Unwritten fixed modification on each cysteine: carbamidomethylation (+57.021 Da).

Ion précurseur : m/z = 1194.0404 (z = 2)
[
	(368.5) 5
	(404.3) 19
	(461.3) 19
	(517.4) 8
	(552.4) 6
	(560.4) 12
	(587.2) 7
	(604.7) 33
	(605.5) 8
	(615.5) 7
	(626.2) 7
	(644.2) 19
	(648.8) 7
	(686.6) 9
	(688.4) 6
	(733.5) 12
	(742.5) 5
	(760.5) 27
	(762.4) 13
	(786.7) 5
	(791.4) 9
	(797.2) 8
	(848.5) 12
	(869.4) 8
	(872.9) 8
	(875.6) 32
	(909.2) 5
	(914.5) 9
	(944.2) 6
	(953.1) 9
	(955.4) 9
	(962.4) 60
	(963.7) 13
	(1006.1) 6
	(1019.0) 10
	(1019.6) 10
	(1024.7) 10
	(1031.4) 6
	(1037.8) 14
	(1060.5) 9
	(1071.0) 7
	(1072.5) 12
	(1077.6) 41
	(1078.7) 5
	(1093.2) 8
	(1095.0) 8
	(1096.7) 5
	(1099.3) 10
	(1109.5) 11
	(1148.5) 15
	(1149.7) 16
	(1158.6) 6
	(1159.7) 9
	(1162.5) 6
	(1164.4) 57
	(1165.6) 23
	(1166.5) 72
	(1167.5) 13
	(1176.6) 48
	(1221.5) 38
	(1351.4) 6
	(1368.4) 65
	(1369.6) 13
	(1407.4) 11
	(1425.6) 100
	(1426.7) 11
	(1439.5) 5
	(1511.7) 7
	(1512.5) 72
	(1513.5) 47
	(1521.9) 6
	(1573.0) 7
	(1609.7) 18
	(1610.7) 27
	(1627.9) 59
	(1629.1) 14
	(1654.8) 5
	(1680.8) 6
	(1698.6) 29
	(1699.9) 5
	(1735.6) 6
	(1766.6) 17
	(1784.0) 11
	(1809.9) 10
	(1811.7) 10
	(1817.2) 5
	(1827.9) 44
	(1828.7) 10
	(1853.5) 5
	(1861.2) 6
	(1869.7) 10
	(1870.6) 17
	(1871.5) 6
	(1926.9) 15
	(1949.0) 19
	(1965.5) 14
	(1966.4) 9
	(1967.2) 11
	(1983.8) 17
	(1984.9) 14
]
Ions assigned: 404.3 y4 | 517.4 y5 | 733.5 y7 | 848.5 y8 | 1077.6 y10 | 1164.4 y11 | 1221.5 y12 | 1368.4 y13 | 1425.6 y14 | 1512.5 y15 | 1627.9 y16 | 1698.6 y17 | 1827.9 y18 | 914.5 y18 2+ | 1926.9 y19 | 1037.8 y20 2+ | 1158.6 y22 2+ | 461.3 b4 | 560.4 b5 | 760.5 b7 | 875.6 b8 | 1019.6 b10 | 1166.5 b11 | 1654.8 b16 | 1870.6 b18 | 1983.8 b19 | 587.2 y6-NH3 | 1351.4 y13-NH3 | 1610.7 y16-NH3 | 1680.8 y17-H2O | 742.5 b7-H2O | 1148.5 b11-H2O | 1766.6 b17-NH3 | 1853.5 b18-NH3 | 1511.7 a15 | 962.4 y9 or b9 | 1078.7 y10 13C | 1165.6 y11 13C | 1167.5 b11 13C | 1369.6 y13 13C | 1426.7 y14 13C | 1513.5 y15 13C | 1629.1 y16 13C | 1828.7 y18 13C | 1871.5 b18 13C | 1984.9 b19 13C
ID: ALEFVEADSGFGSDNDESLASAR 99%
Theoretical neutral mass: 2386.0561 Da
Error: +4.3 ppm
Share of listed intensity explained: 67%
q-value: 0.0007
Organism: Trypanosoma brucei
Precursor neutral mass: 2386.066 Da
Order taken from the database: L2-E3, D14-N15, E17-S18, A20-R23

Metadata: The sample was obtained from Trypanosoma brucei. Experimental condition: material: cell lysate; treatment: affinity pull-down with TbUMSBP2 bait; extract: high-salt eluate, SDS-PAGE gel band, tryptic digest. The protease used was trypsin. Which instrument and fragmentation? LTQ Orbitrap and CID. Low-resolution MS/MS; allow 0.5 m/z on fragment masses.